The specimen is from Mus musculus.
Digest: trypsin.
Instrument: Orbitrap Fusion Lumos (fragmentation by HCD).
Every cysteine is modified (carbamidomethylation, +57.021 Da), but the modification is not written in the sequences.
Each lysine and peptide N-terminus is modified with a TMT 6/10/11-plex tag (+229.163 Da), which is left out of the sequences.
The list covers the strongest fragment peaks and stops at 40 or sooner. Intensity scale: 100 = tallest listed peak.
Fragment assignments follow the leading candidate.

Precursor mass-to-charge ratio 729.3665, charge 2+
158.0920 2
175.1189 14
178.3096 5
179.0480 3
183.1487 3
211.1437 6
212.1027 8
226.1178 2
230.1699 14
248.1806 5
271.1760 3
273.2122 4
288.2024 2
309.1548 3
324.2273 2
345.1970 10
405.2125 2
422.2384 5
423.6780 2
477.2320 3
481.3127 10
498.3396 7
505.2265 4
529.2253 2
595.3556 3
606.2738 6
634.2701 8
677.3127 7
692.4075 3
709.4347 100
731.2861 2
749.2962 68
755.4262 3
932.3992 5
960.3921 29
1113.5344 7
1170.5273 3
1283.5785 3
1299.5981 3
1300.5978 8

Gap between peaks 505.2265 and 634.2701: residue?
Gap: 129.0436 | Match: glutamate (E) | Residue mass: 129.0426

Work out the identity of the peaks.
158.0920  y1-17
175.1189  y1
183.1487  internal PL-28
211.1437  internal PL
212.1027  internal PN
230.1699  tag ion
271.1760  y2-17
288.2024  y2
309.1548  internal PNP
324.2273  internal PLI
345.1970  b1
422.2384  internal PNPL
477.2320  a2
481.3127  y4-17
498.3396  y4
505.2265  b2
595.3556  y5-17
606.2738  a3
634.2701  b3
692.4075  y6-17
709.4347  y6
731.2861  b4-18
749.2962  b4
932.3992  a6
960.3921  b6
1113.5344  y9
1170.5273  b8

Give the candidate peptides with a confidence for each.
DCEDPNPLIR
Conf.: confident, 99%
Close rivals: nothing close

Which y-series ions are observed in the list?
y1, y2, y4, y6 and y9.

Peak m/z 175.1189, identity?
Peak m/z 175.1189 -> y1: the last residue (R), charge 1+.

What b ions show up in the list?
b1, b2, b3, b4, b6 and b8.

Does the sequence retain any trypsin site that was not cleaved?
No missed cleavages.